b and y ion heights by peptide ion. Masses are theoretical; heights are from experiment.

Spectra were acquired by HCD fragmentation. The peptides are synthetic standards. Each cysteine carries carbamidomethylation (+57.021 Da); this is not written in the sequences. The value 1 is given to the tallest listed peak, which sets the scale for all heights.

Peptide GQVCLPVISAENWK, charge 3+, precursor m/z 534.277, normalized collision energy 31
147.113 ... 0.159 <y1>, 186.087 ... 0.716 <b2>, 285.156 ... 0.163 <b3>, 324.161 ... 0.047 <y5^2>
333.192 ... 0.243 <y2>, 367.677 ... 0.051 <y6^2>, 445.186 ... 0.115 <b4>, 447.235 ... 0.197 <y3>
522.280 ... 0.122 <y9^2>, 558.270 ... 0.610 <b5>, 576.278 ... 0.303 <y4>, 647.315 ... 0.367 <y5>
655.323 ... 0.187 <b6>, 658.837 ... 0.015 <y11^2>, 734.347 ... 1.000 <y6>, 754.392 ... 0.278 <b7>
772.401 ... 0.057 <y13^2>, 847.431 ... 0.611 <y7>, 867.476 ... 0.005 <b8>, 946.499 ... 0.025 <y8>
954.508 ... 0.038 <b9>, 1043.552 ... 0.197 <y9>, 1156.636 ... 0.018 <y10>

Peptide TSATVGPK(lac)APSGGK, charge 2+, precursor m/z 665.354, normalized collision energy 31
147.113 ... 0.036 <y1>, 189.087 ... 0.160 <b2>, 204.134 ... 0.021 <y2>, 260.124 ... 0.100 <b3>
261.156 ... 0.102 <y3>, 348.188 ... 0.032 <y4>, 361.172 ... 0.137 <b4>, 407.227 ... 0.138 <y8^2>
435.738 ... 0.152 <y9^2>, 443.237 ... 0.031 <b9^2>, 445.241 ... 0.591 <y5>, 460.240 ... 0.021 <b5>
485.272 ... 0.086 <y10^2>, 516.278 ... 0.233 <y6>, 535.280 ... 0.002 <b11^2>, 535.796 ... 0.008 <y11^2>
571.314 ... 0.003 <y12^2>, 592.301 ... 0.006 <b13^2>, 614.314 ... 0.002 <b7>, 716.394 ... 0.034 <y7>
813.446 ... 0.340 <y8>, 870.468 ... 1.000 <y9>, 885.468 ... 0.002 <b9>, 969.536 ... 0.159 <y10>
982.520 ... 0.002 <b10>, 1069.552 ... 0.001 <b11>, 1070.584 ... 0.080 <y11>, 1141.621 ... 0.043 <y12>
1183.595 ... 0.002 <b13>, 1228.653 ... 0.002 <y13>

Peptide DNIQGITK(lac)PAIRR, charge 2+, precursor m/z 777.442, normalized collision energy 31
175.119 ... 0.616 <y1>, 230.077 ... 0.601 <b2>, 331.220 ... 0.037 <y2>, 343.161 ... 0.271 <b3>
457.283 ... 0.075 <y7^2>, 471.220 ... 0.065 <b4>, 513.825 ... 0.049 <y8^2>, 515.341 ... 0.036 <y4>
528.241 ... 0.062 <b5>, 542.335 ... 0.019 <y9^2>, 606.365 ... 0.080 <y10^2>, 612.394 ... 0.086 <y5>
641.325 ... 0.039 <b6>, 662.907 ... 0.107 <y11^2>, 690.386 ... 0.009 <b12^2>, 719.928 ... 1.000 <y12^2>
812.510 ... 0.045 <y6>, 913.558 ... 0.100 <y7>, 942.489 ... 0.006 <b8>, 1026.642 ... 0.005 <y8>
1083.663 ... 0.055 <y9>, 1211.722 ... 0.060 <y10>, 1379.764 ... 0.074 <b12>

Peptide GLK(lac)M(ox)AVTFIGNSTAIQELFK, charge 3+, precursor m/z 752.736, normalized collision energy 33
147.113 ... 0.154 <y1>, 171.113 ... 0.055 <b2>, 294.181 ... 0.116 <y2>, 371.229 ... 0.071 <b3>
407.265 ... 0.095 <y3>, 536.308 ... 0.082 <y4>, 688.370 ... 0.058 <b6>, 777.451 ... 0.097 <y6>
789.417 ... 0.065 <b7>, 848.488 ... 0.076 <y7>, 860.951 ... 1.000 <b16^2>, 936.486 ... 0.070 <b8>
949.535 ... 0.059 <y8>, 1055.548 ... 0.115 <b19^2>

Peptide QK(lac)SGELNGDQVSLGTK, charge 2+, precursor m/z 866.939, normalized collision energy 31
147.113 ... 0.463 <y1>, 248.160 ... 0.222 <y2>, 305.182 ... 0.687 <y3>, 329.182 ... 0.582 <b2>
416.214 ... 0.181 <b3>, 418.266 ... 0.274 <y4>, 452.740 ... 0.032 <y9^2>, 501.230 ... 0.006 <b9^2>
505.298 ... 1.000 <y5>, 565.260 ... 0.011 <b10^2>, 602.278 ... 0.020 <b5>, 604.366 ... 0.224 <y6>
659.336 ... 0.031 <y13^2>, 715.362 ... 0.096 <b6>, 732.425 ... 0.277 <y7>, 802.910 ... 0.064 <y15^2>
847.452 ... 0.068 <y8>, 904.473 ... 0.566 <y9>, 1018.516 ... 0.545 <y10>, 1131.600 ... 0.380 <y11>
1228.580 ... 0.007 <b11>, 1260.643 ... 0.097 <y12>, 1317.664 ... 0.389 <y13>, 1404.697 ... 0.492 <y14>
1604.813 ... 0.022 <y15>

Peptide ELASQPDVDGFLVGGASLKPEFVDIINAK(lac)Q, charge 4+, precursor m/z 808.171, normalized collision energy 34
147.076 ... 0.676 <y1>, 243.134 ... 0.219 <b2>, 314.171 ... 0.159 <b3>, 347.193 ... 1.000 <y2>
418.230 ... 0.128 <y3>, 529.262 ... 0.192 <b5>, 532.273 ... 0.199 <y4>, 601.328 ... 0.112 <y16^3>
830.448 ... 0.116 <y23^3>, 955.437 ... 0.080 <b9>, 972.536 ... 0.071 <y8>, 1012.458 ... 0.360 <b10>
1159.527 ... 0.319 <b11>, 1272.611 ... 0.154 <b12>

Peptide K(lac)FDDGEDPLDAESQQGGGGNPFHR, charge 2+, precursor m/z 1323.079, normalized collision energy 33
175.119 ... 0.667 <y1>, 312.178 ... 0.283 <y2>, 348.192 ... 0.471 <b2>, 463.219 ... 0.871 <b3>
556.299 ... 1.000 <y4>, 578.246 ... 0.343 <b4>, 841.406 ... 0.250 <y8>, 879.337 ... 0.620 <b7>
898.428 ... 0.891 <y9>, 1026.486 ... 0.467 <y10>, 1154.545 ... 0.453 <y11>, 1241.577 ... 0.829 <y12>
1370.620 ... 0.367 <y13>, 1441.657 ... 0.743 <y14>, 1556.684 ... 0.504 <y15>, 1766.820 ... 0.793 <y17>

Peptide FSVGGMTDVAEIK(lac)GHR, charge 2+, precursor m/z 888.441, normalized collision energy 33
175.119 ... 0.307 <y1>, 235.108 ... 0.302 <b2>, 312.178 ... 0.060 <y2>, 369.199 ... 0.271 <y3>
491.277 ... 0.034 <y8^2>, 569.315 ... 0.318 <y4>, 579.260 ... 0.024 <b6>, 599.315 ... 0.051 <y10^2>
664.835 ... 0.049 <y11^2>, 682.399 ... 0.310 <y5>, 693.346 ... 0.046 <y12^2>, 721.856 ... 0.109 <y13^2>
771.391 ... 0.083 <y14^2>, 795.334 ... 0.032 <b8>, 811.442 ... 0.399 <y6>, 814.907 ... 0.049 <y15^2>
882.479 ... 0.993 <y7>, 981.548 ... 0.583 <y8>, 1096.575 ... 0.673 <y9>, 1197.622 ... 1.000 <y10>
1328.663 ... 0.249 <y11>, 1385.684 ... 0.379 <y12>, 1442.706 ... 0.855 <y13>, 1541.774 ... 0.083 <y14>
1628.806 ... 0.024 <y15>

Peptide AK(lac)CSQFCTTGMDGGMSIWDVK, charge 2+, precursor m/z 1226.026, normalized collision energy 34
147.113 ... 0.249 <y1>, 246.181 ... 0.520 <y2>, 272.160 ... 1.000 <b2>, 361.208 ... 0.308 <y3>
547.287 ... 0.939 <y4>, 648.292 ... 0.030 <y12^2>, 660.372 ... 0.230 <y5>, 747.404 ... 0.300 <y6>
878.444 ... 0.101 <y7>, 935.466 ... 0.140 <y8>, 992.487 ... 0.470 <y9>, 1107.514 ... 0.269 <y10>
1238.554 ... 0.110 <y11>, 1295.576 ... 0.358 <y12>, 1396.624 ... 0.212 <y13>, 1497.671 ... 0.200 <y14>

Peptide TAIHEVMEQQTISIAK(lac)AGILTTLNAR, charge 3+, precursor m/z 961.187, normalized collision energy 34
173.092 ... 0.022 <b2>, 175.119 ... 0.153 <y1>, 246.156 ... 0.056 <y2>, 286.176 ... 0.012 <b3>
360.199 ... 0.093 <y3>, 423.235 ... 0.076 <b4>, 456.218 ... 0.014 <b8^2>, 473.283 ... 0.096 <y4>
520.247 ... 0.038 <b9^2>, 552.278 ... 0.164 <b5>, 574.331 ... 0.151 <y5>, 584.277 ... 0.058 <b10^2>
634.801 ... 0.108 <b11^2>, 651.346 ... 0.252 <b6>, 675.378 ... 0.393 <y6>, 734.859 ... 0.037 <b13^2>
782.387 ... 0.215 <b7>, 788.462 ... 0.430 <y7>, 901.547 ... 0.189 <y8>, 911.429 ... 0.221 <b8>
958.568 ... 1.000 <y9>, 1029.605 ... 0.604 <y10>, 1039.488 ... 0.209 <b9>, 1167.546 ... 0.180 <b10>
1229.721 ... 0.335 <y11>, 1268.594 ... 0.103 <b11>, 1300.758 ... 0.334 <y12>, 1381.678 ... 0.068 <b12>
1413.842 ... 0.057 <y13>, 1468.710 ... 0.043 <b13>, 1500.874 ... 0.180 <y14>, 1613.958 ... 0.019 <y15>
1652.831 ... 0.082 <b15>

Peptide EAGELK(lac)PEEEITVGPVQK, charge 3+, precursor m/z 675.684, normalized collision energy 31
147.113 ... 0.495 <y1>, 201.087 ... 0.188 <b2>, 258.108 ... 0.686 <b3>, 275.171 ... 0.253 <y2>
374.240 ... 0.347 <y3>, 387.151 ... 0.191 <b4>, 471.293 ... 0.455 <y4>, 528.314 ... 1.000 <y5>
550.303 ... 0.031 <y10^2>, 627.382 ... 0.253 <y6>, 649.312 ... 0.163 <b11^2>, 663.351 ... 0.111 <y12^2>
700.351 ... 0.724 <b6>, 728.430 ... 0.916 <y7>, 763.409 ... 0.205 <y13^2>, 841.514 ... 0.052 <y8>
970.557 ... 0.155 <y9>, 1055.489 ... 0.111 <b9>, 1099.599 ... 0.171 <y10>, 1184.532 ... 0.051 <b10>
1228.642 ... 0.039 <y11>, 1325.695 ... 0.046 <y12>, 1398.663 ... 0.019 <b12>